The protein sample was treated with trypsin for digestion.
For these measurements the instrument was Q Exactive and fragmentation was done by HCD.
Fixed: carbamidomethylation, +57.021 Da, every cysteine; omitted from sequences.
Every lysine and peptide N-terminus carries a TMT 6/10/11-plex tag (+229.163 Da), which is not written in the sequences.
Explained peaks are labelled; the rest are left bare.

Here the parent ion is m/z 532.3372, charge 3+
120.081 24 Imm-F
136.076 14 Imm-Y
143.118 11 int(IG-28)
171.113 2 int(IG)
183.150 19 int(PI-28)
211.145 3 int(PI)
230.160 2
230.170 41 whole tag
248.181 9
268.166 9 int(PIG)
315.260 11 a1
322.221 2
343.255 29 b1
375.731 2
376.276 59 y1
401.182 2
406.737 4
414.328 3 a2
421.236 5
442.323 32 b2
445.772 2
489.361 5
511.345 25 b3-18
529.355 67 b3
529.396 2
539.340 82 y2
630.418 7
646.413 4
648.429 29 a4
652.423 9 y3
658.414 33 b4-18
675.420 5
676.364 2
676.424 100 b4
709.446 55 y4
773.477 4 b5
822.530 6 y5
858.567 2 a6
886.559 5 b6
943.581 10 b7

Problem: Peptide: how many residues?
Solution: Residues: 10.

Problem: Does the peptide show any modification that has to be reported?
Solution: No modification to report.

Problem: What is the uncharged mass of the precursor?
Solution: The expression (m/z − 1.00728) × 3 evaluates to 1593.990 Da.

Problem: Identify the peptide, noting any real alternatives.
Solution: LVSFPIGIYK [almost certain]

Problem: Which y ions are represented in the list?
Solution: y1, y2, y3, y4 and y5.

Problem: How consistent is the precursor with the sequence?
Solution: Theoretical m/z 532.3373; mass error -0.1 ppm.

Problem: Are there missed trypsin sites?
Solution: Count: 0.